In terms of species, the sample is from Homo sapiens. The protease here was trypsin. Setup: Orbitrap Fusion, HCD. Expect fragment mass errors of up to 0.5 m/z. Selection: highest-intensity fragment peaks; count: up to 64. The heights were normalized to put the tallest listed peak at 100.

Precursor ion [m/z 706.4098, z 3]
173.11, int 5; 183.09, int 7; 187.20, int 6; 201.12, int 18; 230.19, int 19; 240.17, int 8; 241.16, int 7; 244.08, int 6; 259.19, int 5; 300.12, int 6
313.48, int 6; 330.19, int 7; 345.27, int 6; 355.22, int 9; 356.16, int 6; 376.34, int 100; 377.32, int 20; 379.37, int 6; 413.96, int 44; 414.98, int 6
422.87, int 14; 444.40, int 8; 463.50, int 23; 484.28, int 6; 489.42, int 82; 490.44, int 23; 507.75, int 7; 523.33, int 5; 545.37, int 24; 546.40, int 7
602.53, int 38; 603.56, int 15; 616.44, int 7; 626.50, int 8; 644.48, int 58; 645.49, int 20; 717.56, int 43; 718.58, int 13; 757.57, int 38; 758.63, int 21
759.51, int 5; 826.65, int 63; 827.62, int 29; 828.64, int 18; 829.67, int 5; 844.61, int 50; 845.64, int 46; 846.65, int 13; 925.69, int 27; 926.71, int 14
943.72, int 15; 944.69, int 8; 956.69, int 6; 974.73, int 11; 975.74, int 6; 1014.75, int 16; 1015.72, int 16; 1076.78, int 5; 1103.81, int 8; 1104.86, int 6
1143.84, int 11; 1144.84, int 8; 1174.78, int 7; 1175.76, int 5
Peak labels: 376.34: y1, 489.42: y2, 826.65: b6-H2O, 644.48: b4, 844.61: b6, 845.64: y5, 717.56: y4, 602.53: y3, 757.57: b5, 925.69: b7-H2O, 545.37: b3, 463.50: b7-H2O(2+), 490.44: y2 iso1, 377.32: y1 iso1, 645.49: b4 iso1, 1014.75: b8, 603.56: y3 iso1, 943.72: b7, 422.87: b6(2+), 926.71: b7-H2O iso1, 846.65: y5 iso1, 718.58: y4 iso1, 974.73: y6, 1143.84: b9, 444.40: b2, 626.50: b4-H2O, 1103.81: y7, 944.69: b7 iso1, 1144.84: b9 iso1, 546.40: b3 iso1, 616.44: a4, 1174.78: y8, 1104.86: y7 iso1, 345.27: b1, 956.69: y6-H2O, 975.74: y6 iso1, 1175.76: y8 iso1
Potential peptides:
#1 (tmt)-DVTVLSVAEEQDLLK(tmt) (secure, 99%)
Formula: C88[13C]8H163N19[15N]2O31
Error: +2.0 ppm
Cleavages seen: 14 of 14
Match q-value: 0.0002
Protein: Zinc finger protein 638 (ZNF638, Q14966)
Protein positions: 1662-1676
Protein's organism: Homo sapiens